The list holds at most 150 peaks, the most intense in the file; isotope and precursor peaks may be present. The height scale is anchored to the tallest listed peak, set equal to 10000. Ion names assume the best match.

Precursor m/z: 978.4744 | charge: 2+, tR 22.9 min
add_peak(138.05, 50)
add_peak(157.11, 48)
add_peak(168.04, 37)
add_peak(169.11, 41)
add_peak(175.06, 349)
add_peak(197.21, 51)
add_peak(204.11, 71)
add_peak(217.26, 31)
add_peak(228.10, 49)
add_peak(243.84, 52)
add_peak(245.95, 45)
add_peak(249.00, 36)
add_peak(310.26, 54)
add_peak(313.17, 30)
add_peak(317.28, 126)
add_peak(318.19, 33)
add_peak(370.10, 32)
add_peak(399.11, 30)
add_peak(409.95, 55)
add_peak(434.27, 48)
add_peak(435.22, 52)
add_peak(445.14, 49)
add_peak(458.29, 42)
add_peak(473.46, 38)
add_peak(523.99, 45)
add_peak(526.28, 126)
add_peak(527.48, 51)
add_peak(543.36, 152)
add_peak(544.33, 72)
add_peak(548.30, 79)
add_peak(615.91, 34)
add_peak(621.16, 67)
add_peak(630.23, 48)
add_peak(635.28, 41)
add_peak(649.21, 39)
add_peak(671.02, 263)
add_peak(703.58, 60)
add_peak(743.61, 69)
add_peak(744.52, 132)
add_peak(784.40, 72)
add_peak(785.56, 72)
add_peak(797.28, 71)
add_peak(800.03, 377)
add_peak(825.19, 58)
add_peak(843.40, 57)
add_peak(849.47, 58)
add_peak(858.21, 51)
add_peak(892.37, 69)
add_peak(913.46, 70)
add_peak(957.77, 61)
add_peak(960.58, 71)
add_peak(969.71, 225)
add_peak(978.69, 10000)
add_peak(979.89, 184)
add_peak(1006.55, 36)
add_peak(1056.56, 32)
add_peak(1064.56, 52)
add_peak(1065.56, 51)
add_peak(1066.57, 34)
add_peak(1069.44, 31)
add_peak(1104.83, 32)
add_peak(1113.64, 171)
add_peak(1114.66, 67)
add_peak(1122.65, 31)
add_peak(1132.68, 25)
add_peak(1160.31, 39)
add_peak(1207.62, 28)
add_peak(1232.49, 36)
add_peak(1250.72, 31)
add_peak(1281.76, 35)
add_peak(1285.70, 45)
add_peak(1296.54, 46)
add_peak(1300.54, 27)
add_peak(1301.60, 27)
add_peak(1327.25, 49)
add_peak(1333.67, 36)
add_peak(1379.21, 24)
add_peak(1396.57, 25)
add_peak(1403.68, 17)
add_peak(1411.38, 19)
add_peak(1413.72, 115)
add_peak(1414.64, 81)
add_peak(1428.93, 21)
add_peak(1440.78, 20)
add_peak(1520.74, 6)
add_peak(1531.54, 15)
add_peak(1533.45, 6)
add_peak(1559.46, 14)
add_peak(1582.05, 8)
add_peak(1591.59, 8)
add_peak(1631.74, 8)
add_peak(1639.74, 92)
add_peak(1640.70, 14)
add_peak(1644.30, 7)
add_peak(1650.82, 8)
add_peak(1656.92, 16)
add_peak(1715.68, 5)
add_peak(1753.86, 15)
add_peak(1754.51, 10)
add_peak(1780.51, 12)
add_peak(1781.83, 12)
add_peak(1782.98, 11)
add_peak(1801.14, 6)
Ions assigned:
- 175.06: y1+
- 317.28: y3+
- 543.36: y5+
- 784.40: y8+
- 1056.56: y12+
- 1113.64: y13+
- 671.02: y15++
- 800.03: y17++
- 843.40: b7+
- 1300.54: b14+
- 1413.72: b15+
- 1639.74: b17+
- 1781.83: b19+
- 157.11: y1-H2O+
- 228.10: y2-H2O+
- 526.28: y5-NH3+
- 1396.57: b15-NH3+
- 1753.86: a19+
- 544.33: y5+ isotope
- 1114.66: y13+ isotope
- 1301.60: b14+ isotope
- 1414.64: b15+ isotope
- 1640.70: b17+ isotope
- 1782.98: b19+ isotope
Likeliest peptide: LEDEEARGSGGAGALPEAAR
Chance of being right: 99%
Modified residues: none; Calculated mass: 1954.9344 Da; Error: -0.1 ppm; Backbone bonds with an ion: 9 of 19; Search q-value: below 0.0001; From protein: tRNA (guanosine(18)-2'-O)-methyltransferase TARBP1 (TARBP1, Q13395); Residues: 43-62; Precursor neutral mass: 1954.934 Da; Stretches of unproven order: L1-D3, A6-R7, S9-A12, G13-A14, P16-E17

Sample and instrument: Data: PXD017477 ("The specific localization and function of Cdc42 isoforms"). This one is from Homo sapiens. Sample conditions: strain: HEK; material: cell lysate; extract: GFP-Trap immunoprecipitation, on-bead trypsin/LysC digest; time: 2 days after transfection. The proteins underwent trypsin digestion. The mass spectrometer used was Orbitrap Fusion, with HCD as the fragmentation method. Fragment masses are of low resolution, good to about 0.5 m/z.